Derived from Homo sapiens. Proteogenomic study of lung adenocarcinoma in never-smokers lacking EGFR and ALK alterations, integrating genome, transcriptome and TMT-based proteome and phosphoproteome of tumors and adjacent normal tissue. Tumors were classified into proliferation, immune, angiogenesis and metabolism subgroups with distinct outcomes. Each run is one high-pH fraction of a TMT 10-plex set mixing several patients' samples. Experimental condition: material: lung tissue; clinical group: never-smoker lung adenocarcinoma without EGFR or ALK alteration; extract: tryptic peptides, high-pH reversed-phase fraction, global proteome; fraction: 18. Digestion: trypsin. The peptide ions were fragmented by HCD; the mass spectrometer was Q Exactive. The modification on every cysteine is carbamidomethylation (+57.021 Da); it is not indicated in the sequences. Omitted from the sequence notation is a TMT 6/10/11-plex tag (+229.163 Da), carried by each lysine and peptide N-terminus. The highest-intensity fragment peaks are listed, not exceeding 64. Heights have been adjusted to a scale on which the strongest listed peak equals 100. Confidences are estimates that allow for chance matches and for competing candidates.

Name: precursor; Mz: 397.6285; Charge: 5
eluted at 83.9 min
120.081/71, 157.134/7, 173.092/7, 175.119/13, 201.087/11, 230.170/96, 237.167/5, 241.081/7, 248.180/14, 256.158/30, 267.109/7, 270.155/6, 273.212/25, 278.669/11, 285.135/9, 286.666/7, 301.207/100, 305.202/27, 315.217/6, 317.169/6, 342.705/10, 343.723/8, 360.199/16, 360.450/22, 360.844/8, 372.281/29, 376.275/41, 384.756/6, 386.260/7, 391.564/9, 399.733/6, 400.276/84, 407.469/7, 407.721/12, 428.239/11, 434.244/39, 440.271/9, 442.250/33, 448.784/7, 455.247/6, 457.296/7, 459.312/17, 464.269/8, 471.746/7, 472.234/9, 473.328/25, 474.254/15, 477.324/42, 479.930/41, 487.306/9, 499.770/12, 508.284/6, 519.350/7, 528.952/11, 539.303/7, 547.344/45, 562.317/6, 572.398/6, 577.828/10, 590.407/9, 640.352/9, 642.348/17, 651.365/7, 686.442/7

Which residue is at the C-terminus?
K = lysine.

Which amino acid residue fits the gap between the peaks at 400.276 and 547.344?
They sit 147.068 apart, and that matches phenylalanine (F) (residue mass 147.068).

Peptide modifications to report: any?
Nope.

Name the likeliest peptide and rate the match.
{"AVFHEEEQRRPK": 0.99}

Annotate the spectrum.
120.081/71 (immonium F), 157.134/7 (?), 173.092/7 (?), 175.119/13 (?), 201.087/11 (?), 230.170/96 (intact tag), 237.167/5 (y2++), 241.081/7 (?), 248.180/14 (?), 256.158/30 (?), 267.109/7 (int HE), 270.155/6 (?), 273.212/25 (a1+), 278.669/11 (?), 285.135/9 (int FH), 286.666/7 (?), 301.207/100 (b1+), 305.202/27 (y5+++), 315.217/6 (y3++), 317.169/6 (?), 342.705/10 (b4++), 343.723/8 (?), 360.199/16 (?), 360.450/22 (?), 360.844/8 (?), 372.281/29 (a2+), 376.275/41 (y1+), 384.756/6 (y4-NH3++), 386.260/7 (?), 391.564/9 (?), 399.733/6 (?), 400.276/84 (b2+), 407.469/7 (?), 407.721/12 (?), 428.239/11 (?), 434.244/39 (y8+++), 440.271/9 (?), 442.250/33 (?), 448.784/7 (y5-NH3++), 455.247/6 (?), 457.296/7 (y5++), 459.312/17 (?), 464.269/8 (?), 471.746/7 (b6++), 472.234/9 (?), 473.328/25 (y2+), 474.254/15 (?), 477.324/42 (?), 479.930/41 (y9+++), 487.306/9 (?), 499.770/12 (?), 508.284/6 (?), 519.350/7 (a3+), 528.952/11 (y10+++), 539.303/7 (?), 547.344/45 (b3+), 562.317/6 (?), 572.398/6 (?), 577.828/10 (y7-NH3++), 590.407/9 (?), 640.352/9 (?), 642.348/17 (y8-NH3++), 651.365/7 (?), 686.442/7 (?)